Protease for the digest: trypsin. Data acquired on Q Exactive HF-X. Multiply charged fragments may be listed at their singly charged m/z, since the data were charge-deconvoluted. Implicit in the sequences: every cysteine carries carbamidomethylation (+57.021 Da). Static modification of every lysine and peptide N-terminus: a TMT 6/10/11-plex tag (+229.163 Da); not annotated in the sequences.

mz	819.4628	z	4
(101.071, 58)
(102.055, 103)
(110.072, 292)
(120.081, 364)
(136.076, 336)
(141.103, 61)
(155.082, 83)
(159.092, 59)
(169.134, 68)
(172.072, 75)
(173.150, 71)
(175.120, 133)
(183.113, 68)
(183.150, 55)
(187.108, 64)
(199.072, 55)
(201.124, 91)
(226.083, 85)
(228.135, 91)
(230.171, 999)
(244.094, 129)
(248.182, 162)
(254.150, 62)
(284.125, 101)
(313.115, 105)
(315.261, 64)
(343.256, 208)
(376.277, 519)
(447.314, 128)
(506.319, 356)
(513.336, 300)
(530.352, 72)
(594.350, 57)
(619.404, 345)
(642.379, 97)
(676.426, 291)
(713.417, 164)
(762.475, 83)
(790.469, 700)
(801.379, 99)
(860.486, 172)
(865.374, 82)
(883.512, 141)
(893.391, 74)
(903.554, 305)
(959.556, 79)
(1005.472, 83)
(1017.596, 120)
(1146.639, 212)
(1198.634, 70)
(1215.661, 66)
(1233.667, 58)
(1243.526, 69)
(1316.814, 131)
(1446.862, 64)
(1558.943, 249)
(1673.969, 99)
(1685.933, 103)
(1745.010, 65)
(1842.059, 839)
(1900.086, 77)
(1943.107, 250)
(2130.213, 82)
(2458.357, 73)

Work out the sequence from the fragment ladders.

Precursor (4+) at m/z 819.4628: neutral mass 3273.822 Da.

Reading from the C-terminal end, the y series starts at water plus a proton (19.018):
y1 376.277: +357.259 = K(+229.16)
y2 513.336: +137.059 = H
y3 642.379: +129.043 = E
y4 713.417: +71.038 = A
y5 860.486: +147.069 = F
y6 959.556: +99.070 = V
y7 1316.814: +357.258 = K(+229.16)
y9 1558.943: +242.129 = perhaps E + L/I (order unknown)
y10 1673.969: +115.026 = D
y11 1745.010: +71.041 = A
y12 1842.059: +97.049 = P
y13 1943.107: +101.048 = T
Mass difference, last y ion to MH+: 1331.72 = unidentified residues

b series, N-terminal end first, starting from the mass of a proton (1.007):
b1 343.256: +342.249 = L/I with the terminal +229.16
b2 506.319: +163.063 = Y
b3 619.404: +113.085 = L/I
b4 676.426: +57.022 = G
b5 790.469: +114.043 = N
b6 903.554: +113.085 = L/I
b7 1017.596: +114.042 = N
b8 1146.639: +129.043 = E
b9 1233.667: +87.028 = S

b 1233.667 plus y 1943.107 differs from the neutral mass plus two protons by 99.06 = V

Partial sequence: LYLGNLNESVTPAD{242.129}KVFAEHK. L = Leu or Ile.

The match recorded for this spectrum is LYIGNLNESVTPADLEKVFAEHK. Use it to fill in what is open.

242.129 Da is LE, whose residues add up to 242.127.
Its calculated mass is 3273.822 Da, and the precursor gives 3273.822.

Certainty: very strong
Annotated peaks:
mz,ion
376.277,y1 +K
513.336,y2 +H
642.379,y3 +E
713.417,y4 +A
860.486,y5 +F
959.556,y6 +V
1316.814,y7 +K
1558.943,y9 +LE
1673.969,y10 +D
1745.010,y11 +A
1842.059,y12 +P
1943.107,y13 +T
343.256,b1 +L
506.319,b2 +Y
619.404,b3 +I
676.426,b4 +G
790.469,b5 +N
903.554,b6 +L
1017.596,b7 +N
1146.639,b8 +E
1233.667,b9 +S
1215.661,b9-H2O
315.261,a1
762.475,a5
172.072,internal-GN
183.113,internal-VT-H2O
187.108,internal-SV
201.124,internal-VT
226.083,internal-NE-H2O
228.135,internal-NL
244.094,internal-NE
284.125,internal-PAD
883.512,internal-PADLEK
102.055,imm(E)
110.072,imm(H)
120.081,imm(F)
136.076,imm(Y)
230.171,intact tag